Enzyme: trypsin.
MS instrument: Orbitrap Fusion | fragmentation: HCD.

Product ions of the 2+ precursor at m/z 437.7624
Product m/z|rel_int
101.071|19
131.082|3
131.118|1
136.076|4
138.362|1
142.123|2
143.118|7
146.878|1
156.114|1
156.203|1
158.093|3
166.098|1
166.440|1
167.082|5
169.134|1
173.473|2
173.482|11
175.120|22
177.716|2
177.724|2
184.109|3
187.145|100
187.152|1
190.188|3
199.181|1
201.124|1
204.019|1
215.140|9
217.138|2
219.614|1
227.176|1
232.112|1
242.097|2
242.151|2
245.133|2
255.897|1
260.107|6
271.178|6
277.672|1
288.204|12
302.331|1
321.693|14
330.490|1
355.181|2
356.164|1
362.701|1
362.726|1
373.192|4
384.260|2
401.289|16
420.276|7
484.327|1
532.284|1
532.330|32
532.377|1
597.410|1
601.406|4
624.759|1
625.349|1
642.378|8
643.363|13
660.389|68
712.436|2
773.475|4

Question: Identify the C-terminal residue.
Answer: That is arginine (R).

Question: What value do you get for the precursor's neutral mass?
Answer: 873.510 Da, from (m/z − 1.00728) × 2.

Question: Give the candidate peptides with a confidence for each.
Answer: TLQMIIR
How sure: confident

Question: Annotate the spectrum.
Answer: 101.071 [imm(Q)], 158.093 [y1-NH3], 175.120 [y1], 187.145 [a2], 199.181 [internal II-CO], 215.140 [b2], 217.138 [internal MI-CO], 227.176 [internal II], 232.112 [internal QM-CO], 242.151 [internal LQ], 245.133 [internal MI], 260.107 [internal QM], 271.178 [y2-NH3], 288.204 [y2], 373.192 [internal LQM], 384.260 [y3-NH3], 401.289 [y3], 532.330 [y4], 643.363 [y5-NH3], 660.389 [y5], 773.475 [y6]

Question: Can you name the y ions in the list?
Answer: y1, y2, y3, y4, y5 and y6.